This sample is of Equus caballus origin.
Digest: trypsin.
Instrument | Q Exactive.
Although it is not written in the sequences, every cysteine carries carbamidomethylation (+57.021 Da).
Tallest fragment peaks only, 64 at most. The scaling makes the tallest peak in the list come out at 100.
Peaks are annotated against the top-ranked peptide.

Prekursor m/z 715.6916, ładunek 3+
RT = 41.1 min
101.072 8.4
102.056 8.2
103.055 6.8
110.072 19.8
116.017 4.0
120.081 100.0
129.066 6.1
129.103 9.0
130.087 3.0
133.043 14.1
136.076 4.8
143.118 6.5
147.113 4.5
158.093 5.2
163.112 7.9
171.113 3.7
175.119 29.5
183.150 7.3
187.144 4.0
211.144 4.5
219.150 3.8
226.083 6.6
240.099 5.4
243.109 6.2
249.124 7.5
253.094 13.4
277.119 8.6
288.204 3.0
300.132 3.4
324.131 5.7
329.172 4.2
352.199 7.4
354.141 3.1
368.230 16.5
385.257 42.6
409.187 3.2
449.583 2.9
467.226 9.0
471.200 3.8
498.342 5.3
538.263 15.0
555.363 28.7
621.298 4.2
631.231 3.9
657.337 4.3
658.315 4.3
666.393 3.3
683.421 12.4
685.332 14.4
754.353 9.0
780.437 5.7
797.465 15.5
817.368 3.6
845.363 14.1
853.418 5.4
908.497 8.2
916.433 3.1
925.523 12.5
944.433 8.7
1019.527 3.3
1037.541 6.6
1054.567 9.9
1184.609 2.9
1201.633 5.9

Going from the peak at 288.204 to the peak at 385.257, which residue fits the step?
The residue mass of proline (P) is 97.053, which matches the gap of 97.053.

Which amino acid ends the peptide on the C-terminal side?
R, arginine.

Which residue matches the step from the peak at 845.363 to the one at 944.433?
A difference of 99.070 is observed; it matches valine (V), residue mass 99.068.

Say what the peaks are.
m/z 175.119: y1
m/z 288.204: y2
m/z 385.257: y3
m/z 498.342: y4
m/z 555.363: y5
m/z 683.421: y6
m/z 797.465: y7
m/z 925.523: y8
m/z 1054.567: y9
m/z 1201.633: y10
m/z 352.199: b3
m/z 467.226: b4
m/z 538.263: b5
m/z 685.332: b6
m/z 845.363: b7
m/z 944.433: b8
m/z 158.093: y1-NH3
m/z 368.230: y3-NH3
m/z 666.393: y6-NH3
m/z 780.437: y7-NH3
m/z 908.497: y8-NH3
m/z 1037.541: y9-NH3
m/z 1184.609: y10-NH3
m/z 187.144: a2
m/z 657.337: a6
m/z 817.368: a7
m/z 916.433: a8
m/z 143.118: int GL-CO
m/z 171.113: int GL
m/z 183.150: int LP-CO
m/z 211.144: int LP
m/z 243.109: int QN
m/z 249.124: int FE-CO
m/z 253.094: int HD
m/z 277.119: int FE
m/z 300.132: int NQG
m/z 324.131: int HDA
m/z 471.200: int HDAF
m/z 101.072: immonium Q
m/z 102.056: immonium E
m/z 110.072: immonium H
m/z 120.081: immonium F
m/z 133.043: immonium C(cam)

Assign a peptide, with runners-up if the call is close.
TIHDAFCVFEQNQGLPLR
Confidence: 99%

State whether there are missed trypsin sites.
No missed sites.

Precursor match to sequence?
The computed m/z is 715.6897; the error is therefore +2.6 ppm.

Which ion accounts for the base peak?
The m/z 120.081 peak is immonium F, meaning the immonium ion of phenylalanine.